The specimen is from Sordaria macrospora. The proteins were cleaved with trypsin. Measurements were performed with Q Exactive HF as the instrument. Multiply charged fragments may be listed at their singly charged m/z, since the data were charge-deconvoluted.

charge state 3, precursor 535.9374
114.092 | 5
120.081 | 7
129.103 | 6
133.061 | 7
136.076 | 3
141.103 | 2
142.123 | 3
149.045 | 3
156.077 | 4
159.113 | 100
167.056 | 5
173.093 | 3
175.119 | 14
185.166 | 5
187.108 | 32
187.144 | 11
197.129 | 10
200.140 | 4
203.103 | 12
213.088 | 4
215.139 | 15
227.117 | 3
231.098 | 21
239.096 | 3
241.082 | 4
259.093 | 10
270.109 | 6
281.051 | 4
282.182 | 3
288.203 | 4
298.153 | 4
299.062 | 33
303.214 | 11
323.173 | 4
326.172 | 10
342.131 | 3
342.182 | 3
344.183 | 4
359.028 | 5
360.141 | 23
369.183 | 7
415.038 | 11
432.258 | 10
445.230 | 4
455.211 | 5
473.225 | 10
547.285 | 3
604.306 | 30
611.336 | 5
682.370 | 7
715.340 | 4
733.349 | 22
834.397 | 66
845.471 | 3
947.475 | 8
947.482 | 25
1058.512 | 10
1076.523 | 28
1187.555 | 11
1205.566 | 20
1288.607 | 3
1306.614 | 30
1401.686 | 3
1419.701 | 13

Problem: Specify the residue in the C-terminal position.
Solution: Arginine (R)

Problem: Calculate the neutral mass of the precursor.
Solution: Take the m/z, subtract 1.00728, multiply what remains by 3, and you get 1604.790 Da.

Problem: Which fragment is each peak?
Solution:
- y1 +R, 175.119
- y2 +K, 303.214
- y3 +E, 432.258
- y4 +D, 547.285
- y5 +G, 604.306
- y6 +E, 733.349
- y7 +T, 834.397
- y8 +I, 947.482
- y9 +E, 1076.523
- y10 +E, 1205.566
- y11 +T, 1306.614
- y12 +I, 1419.701
- b2 +SV, 187.108
- y6-H2O, 715.340
- y9-H2O, 1058.512
- y10-H2O, 1187.555
- y11-H2O, 1288.607
- y12-H2O, 1401.686
- b3-H2O, 282.182
- a2, 159.113
- internal IT-CO, 187.144
- internal IT-H2O, 197.129
- internal TE-CO, 203.103
- internal TE-H2O, 213.088
- internal IT, 215.139
- internal TE, 231.098
- internal EE-H2O, 241.082
- internal EE, 259.093
- internal ITE-H2O, 326.172
- internal TEE-H2O, 342.131
- internal ITE, 344.183
- internal TEE, 360.141
- internal ITEE, 473.225

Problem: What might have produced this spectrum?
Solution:
1) SVITEEITEGDEKR | 0.99

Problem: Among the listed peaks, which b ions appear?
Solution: b2.